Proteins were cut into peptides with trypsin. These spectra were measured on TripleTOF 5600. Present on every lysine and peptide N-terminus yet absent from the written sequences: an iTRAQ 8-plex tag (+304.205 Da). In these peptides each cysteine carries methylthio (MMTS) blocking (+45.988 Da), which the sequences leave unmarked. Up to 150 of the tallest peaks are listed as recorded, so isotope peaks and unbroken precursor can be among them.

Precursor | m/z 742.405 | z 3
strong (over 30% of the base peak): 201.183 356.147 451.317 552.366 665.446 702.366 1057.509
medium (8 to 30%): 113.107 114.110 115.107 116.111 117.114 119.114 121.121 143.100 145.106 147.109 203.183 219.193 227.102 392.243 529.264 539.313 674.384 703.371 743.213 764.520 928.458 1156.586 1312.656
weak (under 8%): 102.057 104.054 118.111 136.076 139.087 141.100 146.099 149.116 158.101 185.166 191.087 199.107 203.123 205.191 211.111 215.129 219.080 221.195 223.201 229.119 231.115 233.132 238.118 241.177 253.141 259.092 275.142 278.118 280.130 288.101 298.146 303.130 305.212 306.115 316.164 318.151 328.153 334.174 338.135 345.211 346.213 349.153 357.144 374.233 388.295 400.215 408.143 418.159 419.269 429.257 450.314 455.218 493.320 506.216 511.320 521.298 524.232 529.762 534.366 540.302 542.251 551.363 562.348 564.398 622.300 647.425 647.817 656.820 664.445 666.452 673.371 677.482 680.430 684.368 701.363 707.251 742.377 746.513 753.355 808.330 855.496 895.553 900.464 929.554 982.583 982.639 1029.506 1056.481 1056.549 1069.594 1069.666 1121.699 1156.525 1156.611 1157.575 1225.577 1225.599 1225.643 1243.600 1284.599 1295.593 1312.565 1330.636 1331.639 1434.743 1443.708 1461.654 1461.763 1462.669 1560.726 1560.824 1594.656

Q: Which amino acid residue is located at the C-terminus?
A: Residue: lysine (K).

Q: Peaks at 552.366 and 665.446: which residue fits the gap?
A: A gap of 113.080 fits leucine or isoleucine (L/I), residue mass 113.084.

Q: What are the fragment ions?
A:
mz,ion
451.317,y1 +K
552.366,y2 +T
665.446,y3 +L
764.520,y4 +V
895.553,y5 +M
982.583,y6 +S
392.243,b1 +S
539.313,b2 +F
702.366,b3 +Y
928.458,b5 +PE
1057.509,b6 +E
1156.586,b7 +V
1243.600,b8 +S
1330.636,b9 +S
1461.654,b10 +M
1560.726,b11 +V
647.425,y3-18
746.513,y4-18
521.298,b2-18
684.368,b3-18
1225.599,b8-18
1312.656,b9-18
511.320,a2
674.384,a3
199.107,internal-PE-28
219.080,internal-SM
227.102,internal-PE
229.119,internal-EV
231.115,internal-MV
259.092,internal-EE
104.054,immonium M
136.076,immonium Y
305.212,intact tag
113.107,reporter ion
114.110,reporter ion
115.107,reporter ion
116.111,reporter ion
117.114,reporter ion
118.111,reporter ion
119.114,reporter ion
121.121,reporter ion
666.452,y3 isotope
703.371,b3 isotope
1331.639,b9 isotope

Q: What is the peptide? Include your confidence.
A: SFYPEEVSSMVLTK, 99%

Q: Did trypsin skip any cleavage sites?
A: Count: 0.

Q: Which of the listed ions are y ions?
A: y1, y2, y3, y4, y5 and y6.